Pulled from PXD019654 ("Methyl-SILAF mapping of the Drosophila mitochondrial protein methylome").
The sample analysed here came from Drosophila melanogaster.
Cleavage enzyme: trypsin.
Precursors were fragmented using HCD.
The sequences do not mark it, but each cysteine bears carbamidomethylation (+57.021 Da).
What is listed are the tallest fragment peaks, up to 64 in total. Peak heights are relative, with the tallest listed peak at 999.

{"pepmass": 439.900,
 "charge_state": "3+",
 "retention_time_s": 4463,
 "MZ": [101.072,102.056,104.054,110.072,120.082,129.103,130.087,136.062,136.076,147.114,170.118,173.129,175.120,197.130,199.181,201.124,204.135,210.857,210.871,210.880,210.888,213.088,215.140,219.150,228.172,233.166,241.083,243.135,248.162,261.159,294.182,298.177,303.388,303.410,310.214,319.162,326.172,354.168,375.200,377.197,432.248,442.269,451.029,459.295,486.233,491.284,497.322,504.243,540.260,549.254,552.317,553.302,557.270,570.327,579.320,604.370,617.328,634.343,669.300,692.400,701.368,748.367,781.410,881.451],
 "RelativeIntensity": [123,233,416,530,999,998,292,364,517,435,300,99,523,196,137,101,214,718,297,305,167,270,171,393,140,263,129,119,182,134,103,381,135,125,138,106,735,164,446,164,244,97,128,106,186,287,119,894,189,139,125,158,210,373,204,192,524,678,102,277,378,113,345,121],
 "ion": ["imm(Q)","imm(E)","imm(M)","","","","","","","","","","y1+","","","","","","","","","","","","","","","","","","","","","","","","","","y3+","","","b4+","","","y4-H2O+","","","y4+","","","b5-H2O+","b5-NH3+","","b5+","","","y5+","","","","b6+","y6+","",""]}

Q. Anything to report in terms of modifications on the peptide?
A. Negative.

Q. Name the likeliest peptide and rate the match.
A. KLAEQMLEAER
Reliability: secure

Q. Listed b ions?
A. b4, b5 and b6.

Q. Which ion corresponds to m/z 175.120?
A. The peak at m/z 175.120 comes from y1+, that is, the last residue (R), charge 1+.

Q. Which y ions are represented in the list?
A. y1, y3, y4, y5 and y6.